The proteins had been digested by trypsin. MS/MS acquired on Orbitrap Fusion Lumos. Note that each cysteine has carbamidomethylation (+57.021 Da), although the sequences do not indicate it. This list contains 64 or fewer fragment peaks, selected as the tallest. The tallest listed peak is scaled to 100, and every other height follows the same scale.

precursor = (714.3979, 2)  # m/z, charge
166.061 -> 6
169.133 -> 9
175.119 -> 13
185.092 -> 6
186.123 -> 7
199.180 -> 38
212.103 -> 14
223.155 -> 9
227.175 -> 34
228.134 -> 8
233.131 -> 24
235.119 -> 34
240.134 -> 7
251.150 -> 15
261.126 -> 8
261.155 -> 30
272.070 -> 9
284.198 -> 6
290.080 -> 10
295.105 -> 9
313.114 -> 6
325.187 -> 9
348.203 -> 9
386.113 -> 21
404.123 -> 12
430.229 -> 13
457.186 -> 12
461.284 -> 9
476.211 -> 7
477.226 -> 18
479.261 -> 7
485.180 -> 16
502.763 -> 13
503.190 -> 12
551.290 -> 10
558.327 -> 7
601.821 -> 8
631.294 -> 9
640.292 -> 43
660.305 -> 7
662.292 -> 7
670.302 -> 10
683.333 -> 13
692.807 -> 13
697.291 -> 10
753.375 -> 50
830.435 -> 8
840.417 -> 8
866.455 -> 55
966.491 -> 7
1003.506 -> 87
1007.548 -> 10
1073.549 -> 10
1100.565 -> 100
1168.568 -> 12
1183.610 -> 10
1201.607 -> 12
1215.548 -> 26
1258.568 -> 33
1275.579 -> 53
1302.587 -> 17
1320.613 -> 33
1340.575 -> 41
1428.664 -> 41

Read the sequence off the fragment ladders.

The precursor appears at m/z 714.3979 with charge 2+; its neutral mass is 1426.781 Da.

The y ions, taken from the C-terminus, build up from water plus a proton (19.018):
y? 261.155: +242.137 = tentatively E + L/I, or K + N, order unknown
y? 477.226: +216.071 = tentatively D + T, or E + S, order unknown
y? 640.292: +163.066 = Y
y? 753.375: +113.083 = L/I
y? 866.455: +113.080 = L/I
y? 1003.506: +137.051 = H
y? 1100.565: +97.059 = P
y? 1201.607: +101.042 = T
Remaining mass between the last y ion and MH+: 226.18 = perhaps L/I + L/I

What the steps support is {226.18}TPHLLY{216.071}{242.137}; they leave the rest open. Any L could be I.

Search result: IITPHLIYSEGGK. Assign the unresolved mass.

The gap of 226.18 is II, calculated 226.168.
The gap of 216.071 is SE, calculated 216.075.
The gap of 242.137 is GGK, calculated 242.138.
Total: 1426.782 Da calculated, 1426.781 Da from the precursor.

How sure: very high, 99%
Peak annotations: 261.155 (y3); 477.226 (y5); 640.292 (y6); 753.375 (y7); 866.455 (y8); 1003.506 (y9); 1100.565 (y10); 1201.607 (y11); 227.175 (b2); 186.123 (y2-H2O); 1183.610 (y11-H2O); 199.180 (a2); 348.203 (internal PHL); 461.284 (internal PHLI)